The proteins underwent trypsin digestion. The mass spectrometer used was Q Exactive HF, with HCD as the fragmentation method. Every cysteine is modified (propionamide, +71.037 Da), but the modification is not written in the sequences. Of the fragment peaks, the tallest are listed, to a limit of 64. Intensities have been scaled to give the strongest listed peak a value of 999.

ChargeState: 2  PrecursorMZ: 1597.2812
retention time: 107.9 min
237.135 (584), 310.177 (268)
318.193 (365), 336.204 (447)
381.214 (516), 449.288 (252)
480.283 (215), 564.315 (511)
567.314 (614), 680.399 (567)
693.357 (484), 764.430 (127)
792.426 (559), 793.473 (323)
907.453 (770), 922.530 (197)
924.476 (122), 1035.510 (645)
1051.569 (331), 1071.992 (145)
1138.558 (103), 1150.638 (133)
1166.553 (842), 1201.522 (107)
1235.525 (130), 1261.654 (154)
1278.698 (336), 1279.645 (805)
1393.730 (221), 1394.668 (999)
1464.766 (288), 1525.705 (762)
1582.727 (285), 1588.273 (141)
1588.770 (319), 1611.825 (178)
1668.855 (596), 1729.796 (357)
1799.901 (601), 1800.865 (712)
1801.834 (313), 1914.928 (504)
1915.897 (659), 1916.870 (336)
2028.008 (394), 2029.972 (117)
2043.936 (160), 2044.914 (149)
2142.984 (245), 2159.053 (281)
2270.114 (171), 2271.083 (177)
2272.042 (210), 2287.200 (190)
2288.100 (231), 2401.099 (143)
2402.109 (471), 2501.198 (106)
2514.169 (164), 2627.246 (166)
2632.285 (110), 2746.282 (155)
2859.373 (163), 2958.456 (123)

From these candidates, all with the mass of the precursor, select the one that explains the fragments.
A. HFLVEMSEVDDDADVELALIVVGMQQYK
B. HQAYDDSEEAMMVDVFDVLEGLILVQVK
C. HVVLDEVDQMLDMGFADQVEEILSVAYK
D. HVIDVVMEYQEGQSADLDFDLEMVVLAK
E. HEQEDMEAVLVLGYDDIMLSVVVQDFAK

Answer C: HVVLDEVDQMLDMGFADQVEEILSVAYK.

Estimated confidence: 99%
Annotated peaks: 237.14 = b2, 310.18 = y2, 318.19 = b3-H2O, 336.20 = b3, 381.21 = y3, 449.29 = b4, 480.28 = y4, 564.32 = b5, 567.31 = y5, 680.40 = y6, 693.36 = b6, 764.43 = a7, 792.43 = b7, 907.45 = b8, 922.53 = y8, 1035.51 = b9, 1051.57 = y9, 1071.99 = b19++, 1138.56 = a10, 1150.64 = y10, 1166.55 = b10, 1278.70 = y11, 1279.65 = b11, 1393.73 = y12, 1394.67 = b12, 1464.77 = y13, 1525.71 = b13, 1582.73 = b14, 1588.27 = precursor-H2O++, 1588.77 = precursor-NH3++, 1611.83 = y14, 1668.86 = y15, 1729.80 = b15, 1799.90 = y16, 1914.93 = y17, 2028.01 = y18, 2043.94 = b18, 2142.98 = b19, 2159.05 = y19, 2272.04 = b20, 2401.10 = b21, 2402.11 = y21, 2501.20 = y22, 2514.17 = b22, 2627.25 = b23